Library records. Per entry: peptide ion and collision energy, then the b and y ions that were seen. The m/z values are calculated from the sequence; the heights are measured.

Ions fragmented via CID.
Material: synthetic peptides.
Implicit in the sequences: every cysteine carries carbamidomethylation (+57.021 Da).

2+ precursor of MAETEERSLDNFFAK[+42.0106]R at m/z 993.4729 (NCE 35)
345.224 20 (y2); 416.262 30 (y3);
524.242 10 (b9(2+)); 526.780 10 (y8(2+));
563.330 40 (y4); 570.296 50 (y9(2+));
648.346 100 (y10(2+)); 710.398 40 (y5);
712.868 230 (y11(2+)); 777.389 10 (y12(2+));
785.846 10 (b13(2+)); 824.441 999 (y6);
827.913 250 (y13(2+)); 847.361 60 (b7);
892.434 40 (y14(2+)); 906.417 20 (b15(2+));
927.953 20 (y15(2+)); 934.393 30 (b8);
939.468 90 (y7); 1047.478 30 (b9);
1052.552 50 (y8); 1139.584 120 (y9);
1162.505 999 (b10); 1276.547 30 (b11);
1423.616 30 (b12); 1424.728 10 (y11);
1570.684 40 (b13); 1641.721 50 (b14);
1783.861 10 (y14); 1811.827 110 (b15)

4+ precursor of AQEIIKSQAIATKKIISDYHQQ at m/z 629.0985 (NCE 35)
200.103 30 (b2); 329.146 20 (b3);
442.230 10 (b4); 477.925 10 (y12(3+));
515.619 20 (y13(3+)); 539.298 10 (y14(3+));
555.314 10 (b5); 566.293 10 (y9(2+));
575.257 70 (y4); 579.693 20 (b16(3+));
610.995 40 (y16(3+)); 647.046 50 (b18(3+));
653.693 60 (y17(3+)); 680.865 30 (y11(2+));
690.284 10 (y5); 691.904 160 (b13(2+));
716.383 80 (y12(2+)); 729.083 280 (y19(3+));
747.086 100 (b20(3+)); 770.441 10 (b7);
772.097 300 (y20(3+)); 772.925 999 (y13(2+));
777.316 40 (y6); 789.773 90 (b21(3+));
808.444 40 (y14(2+)); 812.493 10 (b15(2+));
890.400 20 (y7); 915.989 30 (y16(2+));
969.536 20 (b9); 980.037 10 (y17(2+));
1003.484 10 (y8)

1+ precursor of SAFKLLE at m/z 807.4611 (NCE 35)
261.145 10 (y2); 306.145 40 (b3);
434.240 150 (b4); 502.324 140 (y4);
547.324 529 (b5); 649.392 110 (y5);
660.408 999 (b6)

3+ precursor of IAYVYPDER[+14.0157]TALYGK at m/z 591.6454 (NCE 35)
185.128 30 (b2); 348.192 40 (b3);
447.260 40 (b4); 476.267 110 (y8(2+));
582.306 110 (y10(2+)); 610.324 20 (b5);
663.838 360 (y11(2+)); 713.372 140 (y12(2+));
794.904 999 (y13(2+)); 822.483 20 (y7);
830.422 150 (y14(2+))

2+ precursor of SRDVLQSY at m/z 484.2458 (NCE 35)
182.081 250 (y1); 244.140 24 (b2);
269.113 749 (y2); 350.193 36 (b6(2+));
393.709 190 (b7(2+)); 397.172 178 (y3);
440.730 12 (y7(2+)); 458.236 119 (b4);
510.256 71 (y4); 571.320 321 (b5);
699.378 999 (b6); 724.351 24 (y6);
786.410 380 (b7)

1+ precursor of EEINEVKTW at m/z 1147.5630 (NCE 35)
372.177 10 (b3); 434.240 210 (y3);
486.219 20 (b4); 533.308 140 (y4);
615.262 150 (b5); 662.351 40 (y5);
714.330 400 (b6); 776.394 70 (y6);
842.425 90 (b7); 889.478 150 (y7);
943.473 999 (b8); 1018.520 40 (y8)

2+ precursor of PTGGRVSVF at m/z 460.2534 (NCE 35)
166.086 220 (y1); 199.108 200 (b2);
265.155 100 (y2); 284.664 50 (b6(2+));
313.151 20 (b4); 328.180 140 (b7(2+));
377.714 719 (b8(2+)); 411.727 40 (y8(2+));
451.255 529 (y4); 469.252 30 (b5);
568.320 70 (b6); 607.356 40 (y5);
655.352 110 (b7); 664.378 50 (y6);
721.399 999 (y7); 754.421 390 (b8);
822.447 410 (y8)

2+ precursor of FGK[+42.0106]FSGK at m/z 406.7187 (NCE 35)
147.113 60 (y1); 204.134 150 (y2);
205.097 280 (b2); 291.166 280 (y3);
304.674 220 (y5(2+)); 333.184 70 (y6(2+));
375.203 759 (b3); 438.235 869 (y4);
522.271 120 (b4); 608.340 779 (y5);
609.303 200 (b5); 665.362 999 (y6);
666.325 280 (b6)

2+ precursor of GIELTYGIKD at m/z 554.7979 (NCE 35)
171.113 70 (b2); 262.140 509 (y2);
300.155 100 (b3); 348.682 20 (y6(2+));
375.224 40 (y3); 405.224 10 (y7(2+));
413.239 180 (b4); 432.245 160 (y4);
469.745 250 (y8(2+)); 488.279 200 (b9(2+));
514.287 280 (b5); 526.287 490 (y9(2+));
595.309 190 (y5); 677.350 150 (b6);
696.356 250 (y6); 734.372 70 (b7);
809.440 260 (y7); 847.456 999 (b8);
938.483 330 (y8); 975.551 180 (b9)

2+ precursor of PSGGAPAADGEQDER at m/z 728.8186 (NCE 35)
242.114 10 (b3); 299.135 20 (b4);
304.162 200 (y2); 370.172 220 (b5);
419.188 20 (y3); 424.673 20 (y7(2+));
467.225 20 (b6); 538.262 50 (b7);
544.236 140 (y10(2+)); 547.247 40 (y4);
579.755 20 (y11(2+)); 609.299 150 (b8);
636.776 30 (y13(2+)); 676.290 20 (y5);
680.292 20 (y14(2+)); 733.311 50 (y6);
848.338 300 (y7); 910.390 20 (b11);
919.375 160 (y8); 990.412 50 (y9);
1038.449 20 (b12); 1087.465 999 (y10);
1153.476 250 (b13); 1158.502 30 (y11);
1215.524 20 (y12); 1272.545 40 (y13);
1282.518 10 (b14); 1359.577 10 (y14)